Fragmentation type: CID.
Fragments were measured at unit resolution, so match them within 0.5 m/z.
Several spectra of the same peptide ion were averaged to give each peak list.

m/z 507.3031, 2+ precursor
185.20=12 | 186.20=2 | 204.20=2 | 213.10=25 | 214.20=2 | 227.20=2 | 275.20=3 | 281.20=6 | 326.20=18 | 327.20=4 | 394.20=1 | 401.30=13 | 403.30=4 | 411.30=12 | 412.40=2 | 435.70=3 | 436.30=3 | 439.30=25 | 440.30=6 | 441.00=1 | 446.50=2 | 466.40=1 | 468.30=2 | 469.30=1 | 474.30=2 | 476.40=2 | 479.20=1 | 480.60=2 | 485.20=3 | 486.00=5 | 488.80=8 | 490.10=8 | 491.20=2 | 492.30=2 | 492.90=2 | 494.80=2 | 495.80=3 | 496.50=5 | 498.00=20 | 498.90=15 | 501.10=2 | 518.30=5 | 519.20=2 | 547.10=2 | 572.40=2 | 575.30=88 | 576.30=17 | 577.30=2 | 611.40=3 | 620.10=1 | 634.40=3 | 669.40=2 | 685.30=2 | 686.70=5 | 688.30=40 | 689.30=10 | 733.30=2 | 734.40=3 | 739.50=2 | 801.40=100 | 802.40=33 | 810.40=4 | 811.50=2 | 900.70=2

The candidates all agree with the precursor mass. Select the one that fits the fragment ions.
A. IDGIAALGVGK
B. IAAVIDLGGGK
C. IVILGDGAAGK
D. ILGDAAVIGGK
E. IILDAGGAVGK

Result: C, IVILGDGAAGK. Looking at matched b and y ions, we get 3 for A, 5 for B, 16 for C, 5 for D and 5 for E.

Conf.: almost certain
Explained peaks: 185.20 -> a2, 204.20 -> y2, 213.10 -> b2, 275.20 -> y3, 326.20 -> b3, 401.30 -> y9++, 403.30 -> y5, 411.30 -> a4, 439.30 -> b4, 440.30 -> b4 M+1, 468.30 -> a5, 498.00 -> p-H2O++, 518.30 -> y6, 519.20 -> y6 M+1, 575.30 -> y7, 576.30 -> y7 M+1, 611.40 -> b6, 688.30 -> y8, 689.30 -> y8 M+1, 801.40 -> y9, 802.40 -> y9 M+1, 810.40 -> b9, 811.50 -> b9 M+1